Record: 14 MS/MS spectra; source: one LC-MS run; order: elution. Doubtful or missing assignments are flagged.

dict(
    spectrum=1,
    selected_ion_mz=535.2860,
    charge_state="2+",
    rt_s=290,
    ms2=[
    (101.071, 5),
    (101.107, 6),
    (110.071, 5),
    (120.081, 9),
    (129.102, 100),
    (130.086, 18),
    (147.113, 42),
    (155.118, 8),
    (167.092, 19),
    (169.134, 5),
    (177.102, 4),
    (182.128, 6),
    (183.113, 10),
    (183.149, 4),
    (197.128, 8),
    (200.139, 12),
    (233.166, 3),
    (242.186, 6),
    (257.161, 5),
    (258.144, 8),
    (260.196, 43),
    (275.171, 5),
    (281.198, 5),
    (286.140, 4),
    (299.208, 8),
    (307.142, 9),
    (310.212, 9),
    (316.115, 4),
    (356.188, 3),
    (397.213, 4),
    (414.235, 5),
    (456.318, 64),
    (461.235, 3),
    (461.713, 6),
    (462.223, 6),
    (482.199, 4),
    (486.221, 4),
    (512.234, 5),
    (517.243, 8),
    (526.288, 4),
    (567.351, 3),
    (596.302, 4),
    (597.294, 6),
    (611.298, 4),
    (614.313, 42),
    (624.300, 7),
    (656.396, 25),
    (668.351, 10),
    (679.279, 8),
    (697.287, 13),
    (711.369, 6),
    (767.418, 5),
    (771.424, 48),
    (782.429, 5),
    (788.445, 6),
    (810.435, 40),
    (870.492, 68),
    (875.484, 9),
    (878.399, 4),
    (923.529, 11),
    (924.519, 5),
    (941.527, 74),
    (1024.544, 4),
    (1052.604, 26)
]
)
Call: unassigned
Neutral mass: 1068.557 Da
Part of the spectrum fits: KAVDAEPVLK (2+), giving y1 147.113, b2 200.139, y2 260.196, b3 299.208, b4 414.235, y4 456.318, b6 614.313, y6 656.396, b7 711.369, y7 771.424, b8 810.435, y8 870.492, y9 941.527

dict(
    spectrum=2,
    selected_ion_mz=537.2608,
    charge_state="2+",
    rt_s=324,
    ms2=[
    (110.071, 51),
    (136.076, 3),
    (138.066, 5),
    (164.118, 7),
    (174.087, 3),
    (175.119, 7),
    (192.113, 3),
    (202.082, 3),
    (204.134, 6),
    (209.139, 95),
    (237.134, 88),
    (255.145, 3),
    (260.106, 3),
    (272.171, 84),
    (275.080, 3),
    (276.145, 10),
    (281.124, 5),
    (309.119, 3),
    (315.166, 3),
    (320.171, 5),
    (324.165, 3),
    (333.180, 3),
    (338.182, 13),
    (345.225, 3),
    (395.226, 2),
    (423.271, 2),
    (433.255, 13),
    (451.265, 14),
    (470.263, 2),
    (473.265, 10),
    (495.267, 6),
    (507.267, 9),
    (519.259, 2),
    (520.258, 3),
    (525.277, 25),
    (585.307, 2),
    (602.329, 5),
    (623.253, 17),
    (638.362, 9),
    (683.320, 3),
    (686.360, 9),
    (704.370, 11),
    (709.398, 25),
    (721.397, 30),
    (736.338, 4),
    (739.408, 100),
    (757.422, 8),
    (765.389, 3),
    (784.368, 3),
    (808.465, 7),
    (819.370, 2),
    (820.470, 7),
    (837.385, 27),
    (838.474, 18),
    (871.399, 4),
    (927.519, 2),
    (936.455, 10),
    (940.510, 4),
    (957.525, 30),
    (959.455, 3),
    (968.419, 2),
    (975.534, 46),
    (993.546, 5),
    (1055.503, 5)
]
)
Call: HVTEM[+15.9949]ERR (50%)
Neutral mass: 1072.507 Da
Labelled peaks:
209.139: a2
237.134: b2
110.071: H immonium
837.385: y6
338.182: b3
936.455: y7
175.119: y1
320.171: b3-H2O
736.338: y5
819.370: y6-H2O

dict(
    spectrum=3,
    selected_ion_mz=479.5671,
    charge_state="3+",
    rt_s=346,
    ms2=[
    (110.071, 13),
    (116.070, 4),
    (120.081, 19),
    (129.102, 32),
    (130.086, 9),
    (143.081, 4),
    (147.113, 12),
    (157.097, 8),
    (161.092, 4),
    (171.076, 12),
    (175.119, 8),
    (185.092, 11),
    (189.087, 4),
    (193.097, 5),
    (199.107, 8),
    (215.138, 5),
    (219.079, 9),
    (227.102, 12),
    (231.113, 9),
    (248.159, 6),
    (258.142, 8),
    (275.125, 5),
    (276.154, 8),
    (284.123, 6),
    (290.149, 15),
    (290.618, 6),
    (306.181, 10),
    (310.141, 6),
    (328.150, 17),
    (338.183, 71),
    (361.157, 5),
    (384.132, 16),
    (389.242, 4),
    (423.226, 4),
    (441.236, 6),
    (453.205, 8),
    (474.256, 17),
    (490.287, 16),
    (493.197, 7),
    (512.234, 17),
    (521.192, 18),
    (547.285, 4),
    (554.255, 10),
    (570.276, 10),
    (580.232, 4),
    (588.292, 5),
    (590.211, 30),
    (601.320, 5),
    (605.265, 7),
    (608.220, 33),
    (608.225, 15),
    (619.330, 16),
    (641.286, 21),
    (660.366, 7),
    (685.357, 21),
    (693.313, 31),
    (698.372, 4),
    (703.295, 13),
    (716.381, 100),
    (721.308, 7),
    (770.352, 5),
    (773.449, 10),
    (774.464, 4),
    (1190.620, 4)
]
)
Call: DMHHSLPETLEK (99%)
Mass error: +2.0 ppm | Explained intensity: 60% | Bonds covered: 10 of 11 | Neutral mass: 1435.679 Da
Labelled peaks:
716.381: y6
338.183: internal-HSL
129.102: y1-H2O
693.313: a6
590.211: b5-H2O
521.192: b4
328.150: internal-PET
384.132: b3
619.330: y5
490.287: y4
608.225: b5
110.071: H immonium
703.295: b6-H2O
147.113: y1
570.276: internal-PETLE
130.086: y1-NH3
219.079: a2
258.142: y2-H2O
276.154: y2
493.197: a4
721.308: b6
441.236: internal-LPET
310.141: internal-PET-H2O
601.320: y5-H2O
361.157: b6^2
389.242: y3
698.372: y6-H2O
1190.620: y10
580.232: a5

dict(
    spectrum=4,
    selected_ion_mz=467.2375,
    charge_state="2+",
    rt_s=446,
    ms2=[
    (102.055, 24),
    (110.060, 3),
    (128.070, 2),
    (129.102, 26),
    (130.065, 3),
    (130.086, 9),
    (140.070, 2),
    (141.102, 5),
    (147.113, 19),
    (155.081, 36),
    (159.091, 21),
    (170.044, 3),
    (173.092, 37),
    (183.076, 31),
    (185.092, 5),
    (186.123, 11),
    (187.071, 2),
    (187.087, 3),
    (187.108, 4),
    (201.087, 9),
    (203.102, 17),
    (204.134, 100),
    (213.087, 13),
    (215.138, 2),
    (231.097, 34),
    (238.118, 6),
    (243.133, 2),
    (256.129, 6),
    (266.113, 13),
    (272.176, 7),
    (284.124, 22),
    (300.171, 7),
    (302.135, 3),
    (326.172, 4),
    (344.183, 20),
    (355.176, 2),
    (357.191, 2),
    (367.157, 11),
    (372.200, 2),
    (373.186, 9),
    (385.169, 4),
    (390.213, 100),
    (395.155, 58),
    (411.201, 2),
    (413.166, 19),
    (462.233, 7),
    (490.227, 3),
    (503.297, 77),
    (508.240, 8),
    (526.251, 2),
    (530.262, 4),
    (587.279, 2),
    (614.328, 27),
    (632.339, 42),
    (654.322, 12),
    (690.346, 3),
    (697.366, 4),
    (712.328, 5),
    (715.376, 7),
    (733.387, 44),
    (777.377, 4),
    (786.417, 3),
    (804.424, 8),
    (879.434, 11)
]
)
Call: EATELWGK (99%)
Mass error: +0.1 ppm | Explained intensity: 78% | Bonds covered: 7 of 7 | Neutral mass: 932.460 Da
Labelled peaks:
390.213: y3
204.134: y2
503.297: y4
733.387: y6
632.339: y5
173.092: a2
231.097: internal-TE
183.076: b2-H2O
614.328: y5-H2O
129.102: y1-H2O
102.055: a1
284.124: b3-H2O
159.091: W immonium
344.183: internal-TEL
147.113: y1
413.166: b4-H2O
203.102: internal-TE-CO
213.087: internal-TE-H2O
186.123: y2-H2O
373.186: y3-NH3
201.087: b2
130.086: y1-NH3
804.424: y7
715.376: y6-H2O
272.176: internal-LW-CO
300.171: internal-LW
712.328: b6-H2O
187.108: y2-NH3
530.262: internal-TELW
326.172: internal-TEL-H2O
786.417: y7-H2O
302.135: b3
243.133: internal-EL
372.200: y3-H2O
357.191: internal-LWG
215.138: internal-EL-CO
526.251: b5-H2O

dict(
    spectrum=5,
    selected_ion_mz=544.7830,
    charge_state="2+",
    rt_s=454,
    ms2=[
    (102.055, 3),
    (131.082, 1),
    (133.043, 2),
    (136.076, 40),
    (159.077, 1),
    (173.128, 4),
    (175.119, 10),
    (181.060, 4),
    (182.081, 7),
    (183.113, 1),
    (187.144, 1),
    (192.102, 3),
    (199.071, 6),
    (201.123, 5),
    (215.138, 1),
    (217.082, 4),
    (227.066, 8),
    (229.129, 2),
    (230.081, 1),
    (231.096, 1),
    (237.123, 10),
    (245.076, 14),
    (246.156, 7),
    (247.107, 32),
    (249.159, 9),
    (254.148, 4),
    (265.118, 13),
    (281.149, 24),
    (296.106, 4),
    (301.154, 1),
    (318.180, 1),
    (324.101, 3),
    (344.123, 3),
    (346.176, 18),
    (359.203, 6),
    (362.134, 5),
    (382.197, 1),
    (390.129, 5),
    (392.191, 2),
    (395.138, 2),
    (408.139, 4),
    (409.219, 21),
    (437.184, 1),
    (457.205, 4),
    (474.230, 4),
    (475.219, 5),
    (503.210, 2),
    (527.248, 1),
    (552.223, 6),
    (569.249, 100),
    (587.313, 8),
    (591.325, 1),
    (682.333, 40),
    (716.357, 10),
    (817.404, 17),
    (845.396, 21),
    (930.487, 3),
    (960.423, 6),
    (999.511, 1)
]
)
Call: ASLTELDSPR (90%)
Mass error: +0.5 ppm | Explained intensity: 11% | Bonds covered: 6 of 9 | Neutral mass: 1087.551 Da
Labelled peaks:
716.357: y6
175.119: y1
587.313: y5
359.203: y3
457.205: y4-NH3
254.148: b3-H2O
474.230: y4
102.055: E immonium
930.487: y8
999.511: y9-H2O
159.077: b2
131.082: a2
Likely co-fragmented peptide: EDYIC[+57.0215]YAR (2+), giving b2 245.076, y2 246.156, b3 408.139, y3 409.219, y4 569.249, y5 682.333, y6 845.396, y7 960.423

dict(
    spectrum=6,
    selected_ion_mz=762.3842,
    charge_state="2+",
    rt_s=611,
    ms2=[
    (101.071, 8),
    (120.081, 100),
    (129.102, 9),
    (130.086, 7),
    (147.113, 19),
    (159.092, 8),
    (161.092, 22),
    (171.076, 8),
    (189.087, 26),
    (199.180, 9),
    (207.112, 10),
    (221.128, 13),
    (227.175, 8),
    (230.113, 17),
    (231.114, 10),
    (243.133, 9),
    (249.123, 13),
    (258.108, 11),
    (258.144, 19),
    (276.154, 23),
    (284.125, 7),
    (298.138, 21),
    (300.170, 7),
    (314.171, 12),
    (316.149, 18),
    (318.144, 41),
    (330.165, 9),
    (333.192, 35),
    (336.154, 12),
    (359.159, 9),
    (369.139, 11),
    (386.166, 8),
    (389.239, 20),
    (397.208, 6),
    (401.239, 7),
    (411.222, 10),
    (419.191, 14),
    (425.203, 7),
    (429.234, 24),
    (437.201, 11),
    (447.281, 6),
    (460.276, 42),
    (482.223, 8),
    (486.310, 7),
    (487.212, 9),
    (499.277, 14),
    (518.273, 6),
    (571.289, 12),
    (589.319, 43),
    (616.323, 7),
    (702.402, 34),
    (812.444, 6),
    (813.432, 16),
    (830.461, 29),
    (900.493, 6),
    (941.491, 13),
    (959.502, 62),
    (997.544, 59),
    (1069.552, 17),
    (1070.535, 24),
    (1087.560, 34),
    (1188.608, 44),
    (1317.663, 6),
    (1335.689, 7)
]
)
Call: TSFTQEQIEALEK (99%)
Mass error: +1.5 ppm | Explained intensity: 71% | Bonds covered: 11 of 12 | Neutral mass: 1522.754 Da
Labelled peaks:
120.081: F immonium
959.502: y8
1188.608: y10
589.319: y5
460.276: y4
318.144: b3-H2O
702.402: y6
1087.560: y9
830.461: y7
189.087: b2
1070.535: y9-NH3
276.154: y2
161.092: a2
389.239: y3
147.113: y1
258.144: y2-H2O
230.113: internal-TQ
1069.552: y9-H2O
813.432: y7-NH3
419.191: b4-H2O
249.123: internal-FT
221.128: internal-FT-CO
941.491: y8-H2O
336.154: b3
314.171: internal-IEA
437.201: b4
258.108: internal-QE
231.114: internal-FT-H2O
243.133: internal-IE
129.102: y1-H2O
487.212: internal-TQEQ
101.071: Q immonium
171.076: b2-H2O
386.166: internal-QEQ
130.086: y1-NH3
1317.663: y11-H2O
812.444: y7-H2O

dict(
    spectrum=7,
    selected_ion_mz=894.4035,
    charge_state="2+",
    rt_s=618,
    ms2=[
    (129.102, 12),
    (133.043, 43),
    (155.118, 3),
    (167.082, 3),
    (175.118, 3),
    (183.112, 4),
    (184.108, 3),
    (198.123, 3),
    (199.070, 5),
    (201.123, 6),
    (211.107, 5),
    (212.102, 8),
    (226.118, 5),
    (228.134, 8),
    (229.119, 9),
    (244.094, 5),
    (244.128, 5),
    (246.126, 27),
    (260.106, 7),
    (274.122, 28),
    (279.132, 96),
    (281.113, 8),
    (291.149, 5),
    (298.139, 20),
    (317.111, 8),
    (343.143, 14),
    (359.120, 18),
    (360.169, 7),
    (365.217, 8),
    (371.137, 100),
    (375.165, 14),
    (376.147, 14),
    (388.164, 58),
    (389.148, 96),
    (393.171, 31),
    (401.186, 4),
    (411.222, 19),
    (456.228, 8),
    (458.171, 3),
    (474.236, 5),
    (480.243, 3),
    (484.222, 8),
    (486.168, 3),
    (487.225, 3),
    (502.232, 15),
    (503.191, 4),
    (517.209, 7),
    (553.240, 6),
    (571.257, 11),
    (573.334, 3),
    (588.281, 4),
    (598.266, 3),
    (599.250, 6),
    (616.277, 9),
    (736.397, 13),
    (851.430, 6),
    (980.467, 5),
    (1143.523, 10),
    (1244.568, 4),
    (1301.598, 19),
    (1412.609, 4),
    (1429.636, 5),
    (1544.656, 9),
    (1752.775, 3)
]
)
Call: no peptide assigned
Neutral mass: 1786.792 Da

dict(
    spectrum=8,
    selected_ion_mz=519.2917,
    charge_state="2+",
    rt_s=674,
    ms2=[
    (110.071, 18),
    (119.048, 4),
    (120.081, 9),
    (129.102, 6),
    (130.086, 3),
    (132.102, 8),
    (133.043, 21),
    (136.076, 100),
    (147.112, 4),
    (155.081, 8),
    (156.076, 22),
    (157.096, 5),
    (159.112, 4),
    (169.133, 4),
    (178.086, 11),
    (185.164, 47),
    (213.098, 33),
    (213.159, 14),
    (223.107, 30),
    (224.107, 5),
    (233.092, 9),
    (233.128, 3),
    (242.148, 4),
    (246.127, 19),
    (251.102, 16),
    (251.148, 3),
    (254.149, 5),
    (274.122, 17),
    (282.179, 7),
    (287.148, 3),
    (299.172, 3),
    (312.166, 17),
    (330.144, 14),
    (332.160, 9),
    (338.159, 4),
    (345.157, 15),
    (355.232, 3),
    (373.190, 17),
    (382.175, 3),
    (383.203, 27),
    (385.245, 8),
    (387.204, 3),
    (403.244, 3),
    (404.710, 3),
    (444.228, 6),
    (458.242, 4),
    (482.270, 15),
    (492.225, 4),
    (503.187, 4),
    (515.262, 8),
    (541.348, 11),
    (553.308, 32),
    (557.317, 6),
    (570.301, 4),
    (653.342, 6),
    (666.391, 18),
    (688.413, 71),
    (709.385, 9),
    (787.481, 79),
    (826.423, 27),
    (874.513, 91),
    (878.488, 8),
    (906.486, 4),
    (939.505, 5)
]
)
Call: no reliable match
Neutral mass: 1036.569 Da

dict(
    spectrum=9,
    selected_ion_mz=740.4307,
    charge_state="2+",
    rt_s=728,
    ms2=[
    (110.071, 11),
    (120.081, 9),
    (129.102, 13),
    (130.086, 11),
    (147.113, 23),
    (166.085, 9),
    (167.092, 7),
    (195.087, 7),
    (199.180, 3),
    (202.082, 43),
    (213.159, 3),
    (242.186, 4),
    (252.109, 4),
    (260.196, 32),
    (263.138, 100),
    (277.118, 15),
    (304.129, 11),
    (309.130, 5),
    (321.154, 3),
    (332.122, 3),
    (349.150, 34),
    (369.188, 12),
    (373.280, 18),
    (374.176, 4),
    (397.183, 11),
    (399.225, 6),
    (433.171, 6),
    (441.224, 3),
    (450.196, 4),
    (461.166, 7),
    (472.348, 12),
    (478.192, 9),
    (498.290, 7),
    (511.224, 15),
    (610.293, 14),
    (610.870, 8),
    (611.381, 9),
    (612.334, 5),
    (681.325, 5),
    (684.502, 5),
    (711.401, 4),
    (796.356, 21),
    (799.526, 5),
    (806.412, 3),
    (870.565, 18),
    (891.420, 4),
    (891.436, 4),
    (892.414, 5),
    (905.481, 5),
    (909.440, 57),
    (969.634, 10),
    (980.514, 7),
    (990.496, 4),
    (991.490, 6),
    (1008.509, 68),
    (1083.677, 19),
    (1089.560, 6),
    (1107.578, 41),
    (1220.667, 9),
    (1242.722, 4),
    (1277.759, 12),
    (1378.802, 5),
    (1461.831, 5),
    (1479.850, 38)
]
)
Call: QHVQHQLHVILK (80%); else QVHQHQLHVILK (5%)
Neutral mass: 1478.847 Da
Labelled peaks for the first candidate:
1008.509: b8
1107.578: b9
1479.850: prec
260.196: y2
147.113: y1
373.280: y3
129.102: y1-H2O
472.348: y4
130.086: y1-NH3
110.071: H immonium
1220.667: b10
980.514: a8
991.490: b8-NH3
1089.560: b9-H2O
990.496: b8-H2O
242.186: y2-H2O

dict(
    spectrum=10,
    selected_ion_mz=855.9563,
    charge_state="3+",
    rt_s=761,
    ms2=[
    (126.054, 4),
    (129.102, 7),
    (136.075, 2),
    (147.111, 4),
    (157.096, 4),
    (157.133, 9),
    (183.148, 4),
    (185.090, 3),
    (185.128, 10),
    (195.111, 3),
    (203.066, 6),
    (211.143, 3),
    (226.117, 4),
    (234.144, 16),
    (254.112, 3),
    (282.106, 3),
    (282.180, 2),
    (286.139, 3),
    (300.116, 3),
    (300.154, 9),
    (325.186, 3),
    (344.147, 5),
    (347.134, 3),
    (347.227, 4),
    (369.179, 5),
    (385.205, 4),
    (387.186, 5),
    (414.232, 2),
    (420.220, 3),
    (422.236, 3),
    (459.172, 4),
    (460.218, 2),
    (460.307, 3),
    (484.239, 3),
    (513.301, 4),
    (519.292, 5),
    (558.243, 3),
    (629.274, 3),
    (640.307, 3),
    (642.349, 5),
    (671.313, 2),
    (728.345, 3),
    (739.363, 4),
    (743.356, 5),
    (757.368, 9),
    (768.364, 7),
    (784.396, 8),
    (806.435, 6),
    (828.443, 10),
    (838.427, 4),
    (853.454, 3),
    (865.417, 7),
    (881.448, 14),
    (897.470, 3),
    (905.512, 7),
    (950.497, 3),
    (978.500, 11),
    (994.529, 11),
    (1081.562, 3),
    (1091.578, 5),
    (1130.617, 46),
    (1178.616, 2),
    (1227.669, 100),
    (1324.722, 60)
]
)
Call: not identified
Neutral mass: 2564.847 Da

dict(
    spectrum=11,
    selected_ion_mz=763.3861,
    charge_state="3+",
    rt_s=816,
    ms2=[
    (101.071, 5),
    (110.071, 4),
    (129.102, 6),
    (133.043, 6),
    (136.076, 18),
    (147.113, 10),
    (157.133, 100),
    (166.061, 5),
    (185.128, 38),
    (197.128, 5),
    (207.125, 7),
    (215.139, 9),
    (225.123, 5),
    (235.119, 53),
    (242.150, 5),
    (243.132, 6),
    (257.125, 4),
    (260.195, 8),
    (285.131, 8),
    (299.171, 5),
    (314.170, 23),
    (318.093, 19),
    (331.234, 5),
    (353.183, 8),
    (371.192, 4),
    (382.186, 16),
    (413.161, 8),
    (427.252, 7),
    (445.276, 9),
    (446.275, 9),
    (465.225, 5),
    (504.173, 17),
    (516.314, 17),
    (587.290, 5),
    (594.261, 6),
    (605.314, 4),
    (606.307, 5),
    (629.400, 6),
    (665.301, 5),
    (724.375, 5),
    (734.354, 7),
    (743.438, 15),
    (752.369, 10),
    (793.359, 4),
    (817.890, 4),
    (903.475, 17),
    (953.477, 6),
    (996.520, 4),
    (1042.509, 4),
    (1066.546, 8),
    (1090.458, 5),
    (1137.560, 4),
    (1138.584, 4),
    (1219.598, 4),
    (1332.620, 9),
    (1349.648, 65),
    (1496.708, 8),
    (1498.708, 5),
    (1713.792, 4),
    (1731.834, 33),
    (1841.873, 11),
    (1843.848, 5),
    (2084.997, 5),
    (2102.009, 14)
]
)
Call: unknown
Neutral mass: 2287.136 Da

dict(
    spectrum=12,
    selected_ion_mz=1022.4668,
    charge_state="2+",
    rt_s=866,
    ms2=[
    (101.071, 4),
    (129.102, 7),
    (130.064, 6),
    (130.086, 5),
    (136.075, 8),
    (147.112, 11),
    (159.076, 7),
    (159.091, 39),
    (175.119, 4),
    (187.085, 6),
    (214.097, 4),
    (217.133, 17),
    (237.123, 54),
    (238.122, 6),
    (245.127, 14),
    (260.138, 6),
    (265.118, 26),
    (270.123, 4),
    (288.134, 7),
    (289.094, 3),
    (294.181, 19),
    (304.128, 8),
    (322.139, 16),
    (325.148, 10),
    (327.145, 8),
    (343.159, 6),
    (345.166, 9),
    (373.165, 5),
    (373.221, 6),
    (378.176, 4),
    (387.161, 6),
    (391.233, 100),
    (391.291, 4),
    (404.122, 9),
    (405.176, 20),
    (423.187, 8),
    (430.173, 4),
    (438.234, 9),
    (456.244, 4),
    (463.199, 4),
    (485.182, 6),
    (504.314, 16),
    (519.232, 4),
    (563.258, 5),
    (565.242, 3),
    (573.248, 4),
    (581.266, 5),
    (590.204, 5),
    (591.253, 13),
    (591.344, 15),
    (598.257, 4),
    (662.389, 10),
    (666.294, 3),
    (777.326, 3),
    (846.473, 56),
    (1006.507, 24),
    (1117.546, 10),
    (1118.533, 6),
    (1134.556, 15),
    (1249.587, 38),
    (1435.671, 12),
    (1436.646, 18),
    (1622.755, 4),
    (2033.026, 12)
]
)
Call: TYGTWWDQC[+57.0215]PSASLPFK (99%)
Mass error: -0.3 ppm | Explained intensity: 80% | Bonds covered: 14 of 16 | Neutral mass: 2042.919 Da
Labelled peaks:
391.233: y3
846.473: y8
237.123: a2
159.091: W immonium
1249.587: y11
265.118: b2
1006.507: y9
405.176: b4-H2O
294.181: y2
217.133: internal-PF-CO
322.139: b3
504.314: y4
591.344: y5
1134.556: y10
245.127: internal-PF
591.253: b5-H2O
1435.671: y12
147.112: y1
662.389: y6
1117.546: y10-NH3
404.122: internal-DQC[+57.0215]
423.187: b4
136.075: Y immonium
304.128: b3-H2O
129.102: y1-H2O
288.134: internal-TW
159.076: internal-GT
260.138: internal-TW-CO
343.159: internal-PSAS
373.221: y3-H2O
130.086: y1-NH3
373.165: internal-WW
590.204: internal-WDQC[+57.0215]
101.071: Q immonium
456.244: internal-PSASL
430.173: internal-WDQ
270.123: internal-TW-H2O
777.326: b6-H2O
289.094: internal-QC[+57.0215]

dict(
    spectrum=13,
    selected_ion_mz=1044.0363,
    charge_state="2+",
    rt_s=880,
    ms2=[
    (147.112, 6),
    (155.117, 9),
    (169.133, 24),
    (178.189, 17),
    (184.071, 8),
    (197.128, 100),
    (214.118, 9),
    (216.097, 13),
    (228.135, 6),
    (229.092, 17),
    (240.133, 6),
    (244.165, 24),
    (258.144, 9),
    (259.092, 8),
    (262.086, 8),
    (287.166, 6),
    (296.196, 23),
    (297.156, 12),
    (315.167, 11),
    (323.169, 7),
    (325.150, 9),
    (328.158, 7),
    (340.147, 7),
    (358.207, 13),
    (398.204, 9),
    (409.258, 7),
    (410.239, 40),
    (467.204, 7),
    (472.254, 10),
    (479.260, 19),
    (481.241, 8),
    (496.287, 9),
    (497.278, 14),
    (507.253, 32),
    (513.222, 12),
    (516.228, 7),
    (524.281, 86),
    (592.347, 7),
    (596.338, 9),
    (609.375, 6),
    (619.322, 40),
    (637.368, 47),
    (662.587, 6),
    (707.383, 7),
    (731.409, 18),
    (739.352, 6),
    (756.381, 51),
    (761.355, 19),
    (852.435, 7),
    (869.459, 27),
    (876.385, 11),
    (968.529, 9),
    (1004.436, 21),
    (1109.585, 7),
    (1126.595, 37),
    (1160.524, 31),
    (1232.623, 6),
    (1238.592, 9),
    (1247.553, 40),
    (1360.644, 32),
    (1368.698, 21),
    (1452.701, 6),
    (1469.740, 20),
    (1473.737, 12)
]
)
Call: no peptide assigned
Neutral mass: 2086.058 Da

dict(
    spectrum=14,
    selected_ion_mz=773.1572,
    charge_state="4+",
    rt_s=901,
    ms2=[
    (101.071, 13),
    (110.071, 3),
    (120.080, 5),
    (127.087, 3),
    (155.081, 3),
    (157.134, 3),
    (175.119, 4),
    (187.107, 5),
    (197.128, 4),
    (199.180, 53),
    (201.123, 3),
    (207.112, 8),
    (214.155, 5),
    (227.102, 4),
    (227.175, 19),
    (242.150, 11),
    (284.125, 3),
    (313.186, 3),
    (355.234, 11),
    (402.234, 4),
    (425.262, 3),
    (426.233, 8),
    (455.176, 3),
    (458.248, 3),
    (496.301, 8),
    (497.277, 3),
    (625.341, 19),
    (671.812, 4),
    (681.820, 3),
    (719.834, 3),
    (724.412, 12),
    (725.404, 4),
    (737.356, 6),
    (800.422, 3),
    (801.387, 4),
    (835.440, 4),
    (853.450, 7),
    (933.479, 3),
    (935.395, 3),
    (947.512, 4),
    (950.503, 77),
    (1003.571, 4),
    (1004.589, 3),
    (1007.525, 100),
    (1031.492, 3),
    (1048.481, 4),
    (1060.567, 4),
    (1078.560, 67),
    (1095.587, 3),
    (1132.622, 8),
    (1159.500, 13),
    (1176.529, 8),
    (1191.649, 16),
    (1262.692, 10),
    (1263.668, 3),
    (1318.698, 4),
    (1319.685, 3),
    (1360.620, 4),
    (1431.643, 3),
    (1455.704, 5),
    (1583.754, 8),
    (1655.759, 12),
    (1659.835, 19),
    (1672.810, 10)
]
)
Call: LIQLDDVTYHGFPSLQALAGPEVEAHLR (90%)
Mass error: +0.5 ppm | Explained intensity: 72% | Bonds covered: 13 of 27 | Neutral mass: 3088.600 Da
Labelled peaks:
1007.525: y9
950.503: y8
1078.560: y10
199.180: a2
625.341: y5
227.175: b2
1191.649: y11
101.071: Q immonium
724.412: y6
242.150: internal-IQ
355.234: b3
1262.692: y12
426.233: internal-PSLQ
496.301: y4
853.450: y7
120.080: F immonium
214.155: internal-IQ-CO
227.102: internal-PE
175.119: y1
835.440: y7-H2O
155.081: internal-GP
933.479: y8-NH3
425.262: y3
284.125: internal-GPE
110.071: H immonium
127.087: internal-GP-CO
313.186: internal-LQA
201.123: internal-VT

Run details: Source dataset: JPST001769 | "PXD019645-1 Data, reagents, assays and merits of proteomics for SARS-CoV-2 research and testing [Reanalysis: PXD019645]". Cell line proteomes, likely fractionated for deep coverage and in part stable isotope labelled; LC-MS/MS on Orbitrap Fusion Lumos; reprocessed with MaxQuant. Cleaved with trypsin. Instrument used: Orbitrap Fusion Lumos.